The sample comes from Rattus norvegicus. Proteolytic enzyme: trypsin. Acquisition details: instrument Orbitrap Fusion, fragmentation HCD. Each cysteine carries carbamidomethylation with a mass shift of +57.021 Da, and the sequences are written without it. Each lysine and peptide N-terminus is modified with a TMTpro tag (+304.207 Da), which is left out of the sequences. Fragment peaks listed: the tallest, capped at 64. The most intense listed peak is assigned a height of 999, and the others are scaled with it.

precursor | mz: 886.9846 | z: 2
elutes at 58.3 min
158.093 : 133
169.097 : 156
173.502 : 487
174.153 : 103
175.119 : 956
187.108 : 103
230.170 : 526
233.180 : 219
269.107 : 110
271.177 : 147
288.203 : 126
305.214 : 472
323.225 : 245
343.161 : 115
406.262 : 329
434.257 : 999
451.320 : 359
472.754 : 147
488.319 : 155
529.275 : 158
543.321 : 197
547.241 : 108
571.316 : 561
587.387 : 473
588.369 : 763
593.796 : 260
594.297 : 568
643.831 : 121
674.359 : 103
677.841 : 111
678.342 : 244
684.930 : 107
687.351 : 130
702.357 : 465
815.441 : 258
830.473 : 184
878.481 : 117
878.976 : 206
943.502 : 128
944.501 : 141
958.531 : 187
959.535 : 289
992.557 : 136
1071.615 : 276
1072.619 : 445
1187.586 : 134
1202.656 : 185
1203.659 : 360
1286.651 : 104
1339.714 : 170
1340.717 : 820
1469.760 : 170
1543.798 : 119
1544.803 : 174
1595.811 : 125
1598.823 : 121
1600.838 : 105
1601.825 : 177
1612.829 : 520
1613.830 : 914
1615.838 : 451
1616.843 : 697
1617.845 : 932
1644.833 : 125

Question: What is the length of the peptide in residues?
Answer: It has 12 residues.

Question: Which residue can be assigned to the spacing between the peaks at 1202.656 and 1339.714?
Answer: For a gap of 137.058, the match is histidine (H), with residue mass 137.059.

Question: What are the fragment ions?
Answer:
- b1, 434.257
- y1, 175.119
- b2, 571.316
- y5, 587.387
- intact tag, 305.214
- b3, 702.357
- a1, 406.262
- y9, 1071.615
- b7++, 593.796
- b4, 815.441
- prec-NH3++ isotope, 878.976
- a2, 543.321
- y8, 958.531
- y10, 1202.656
- y7, 830.473
- y11, 1339.714
- b6++, 529.275
- y4, 488.319
- y2-NH3, 271.177
- b5 isotope, 944.501
- y1-NH3, 158.093
- b5, 943.502
- y2, 288.203
- prec-NH3++, 878.481
- internal NEV, 343.161
- b9-H2O++, 677.841
- a3, 674.359

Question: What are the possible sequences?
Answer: EHMIQNEVSILR, 0.99

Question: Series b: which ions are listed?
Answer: b1, b2, b3, b4, b5, b6 and b7.

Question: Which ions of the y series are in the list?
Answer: y1, y2, y4, y5, y7, y8, y9, y10 and y11.

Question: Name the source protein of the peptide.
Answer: Serine/threonine-protein kinase DCLK1 (Dclk1, O08875), residues 123 to 134.